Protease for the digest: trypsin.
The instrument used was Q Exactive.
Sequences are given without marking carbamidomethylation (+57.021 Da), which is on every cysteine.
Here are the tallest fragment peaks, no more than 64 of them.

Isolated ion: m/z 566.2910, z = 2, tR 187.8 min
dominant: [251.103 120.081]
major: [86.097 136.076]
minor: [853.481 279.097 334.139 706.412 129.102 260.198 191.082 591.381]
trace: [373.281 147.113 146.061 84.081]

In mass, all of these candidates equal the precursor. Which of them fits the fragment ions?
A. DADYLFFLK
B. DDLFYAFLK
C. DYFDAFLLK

DYFDAFLLK, option C. b and y ion matches: 2 for A, 2 for B and 7 for C.

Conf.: 0.99
What each peak is: 84.08: Imm-K-NH3 | 86.10: Imm-L/I | 120.08: Imm-F | 129.10: y(1)-H2O | 136.08: Imm-Y | 147.11: y(1) | 251.10: a(2) | 260.20: y(2) | 279.10: b(2) | 334.14: internal FDA | 373.28: y(3) | 591.38: y(5) | 706.41: y(6) | 853.48: y(7)